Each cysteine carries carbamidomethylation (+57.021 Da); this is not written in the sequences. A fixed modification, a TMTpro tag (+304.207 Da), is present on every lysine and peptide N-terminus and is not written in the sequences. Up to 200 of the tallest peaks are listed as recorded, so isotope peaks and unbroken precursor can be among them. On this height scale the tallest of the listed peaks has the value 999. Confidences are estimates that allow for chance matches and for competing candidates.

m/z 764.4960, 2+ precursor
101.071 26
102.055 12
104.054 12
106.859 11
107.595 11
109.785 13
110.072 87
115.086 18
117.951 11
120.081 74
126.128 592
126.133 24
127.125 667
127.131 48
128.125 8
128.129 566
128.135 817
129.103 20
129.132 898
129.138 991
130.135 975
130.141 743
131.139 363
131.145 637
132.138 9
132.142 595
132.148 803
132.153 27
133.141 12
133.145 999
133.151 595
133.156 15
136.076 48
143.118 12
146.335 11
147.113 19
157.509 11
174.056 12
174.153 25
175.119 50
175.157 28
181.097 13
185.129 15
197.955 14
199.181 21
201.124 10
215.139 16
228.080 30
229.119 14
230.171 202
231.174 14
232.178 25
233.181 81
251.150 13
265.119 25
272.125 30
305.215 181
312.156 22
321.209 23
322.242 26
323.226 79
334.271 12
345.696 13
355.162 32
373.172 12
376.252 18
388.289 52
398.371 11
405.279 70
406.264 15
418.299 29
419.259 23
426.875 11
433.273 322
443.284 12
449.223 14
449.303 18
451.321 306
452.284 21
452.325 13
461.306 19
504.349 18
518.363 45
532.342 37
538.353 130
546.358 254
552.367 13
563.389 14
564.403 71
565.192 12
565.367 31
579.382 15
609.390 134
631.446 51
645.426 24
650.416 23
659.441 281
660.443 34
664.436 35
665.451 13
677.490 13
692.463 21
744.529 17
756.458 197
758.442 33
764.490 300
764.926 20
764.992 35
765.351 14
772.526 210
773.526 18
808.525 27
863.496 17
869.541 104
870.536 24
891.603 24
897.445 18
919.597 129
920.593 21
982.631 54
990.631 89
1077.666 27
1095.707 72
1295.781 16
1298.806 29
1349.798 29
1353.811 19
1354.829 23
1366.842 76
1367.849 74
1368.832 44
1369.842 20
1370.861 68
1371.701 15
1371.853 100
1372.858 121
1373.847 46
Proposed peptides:
1. QLLLFASK (99%)
Modified residues: only the fixed ones
Theoretical neutral mass: 1526.9681 Da
Precursor error: +6.1 ppm
Intensity explained: 84%
From protein: ATP-dependent RNA helicase A (DHX9, Q08211)
Protein positions: 1066-1073
Cleavage: one end was not made by the enzyme
Stretches of unproven order: none
Ion assignments: immonium Q 101.071; immonium F 120.081; tag reporter 126.128; tag reporter 126.133; tag reporter 127.125; tag reporter 127.131; tag reporter 128.125; tag reporter 128.129; tag reporter 128.135; tag reporter 129.132; tag reporter 129.138; tag reporter 130.135; tag reporter 130.141; tag reporter 131.139; tag reporter 131.145; tag reporter 132.138; tag reporter 132.142; tag reporter 132.148; tag reporter 132.153; tag reporter 133.141; tag reporter 133.145; tag reporter 133.151; tag reporter 133.156; tag ion 305.215; a1 405.279; b1 433.273; y1 451.321; y1 13C 452.325; a2 518.363; y2 538.353; b2 546.358; y3 609.390; a3 631.446; b3 659.441; b3 13C 660.443; a4 744.529; y4 756.458; p++ 764.490; p++ 13C 764.992; b4 772.526; b4 13C 773.526; y5 869.541; a5 891.603; b5 919.597; b5 13C 920.593; y6 982.631; b6 990.631; b7 1077.666; y7 1095.707

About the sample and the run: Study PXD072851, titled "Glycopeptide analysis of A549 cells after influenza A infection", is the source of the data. Host proteins cross-linked to influenza A haemagglutinin were knocked down by siRNA in A549 cells, and the effect on the host proteome and on haemagglutinin glycosylation after infection was measured. Full proteome and glycopeptide-enriched samples were TMT-labelled, pooled and pre-fractionated before LC-MS/MS; these runs are full-proteome fractions of one TMT set. Conditions of this sample: organism: Homo sapiens; influenza A virus; strain: A549; material: cells; fraction: F13. The peptides come from proteins digested with trypsin. Ions fragmented via HCD.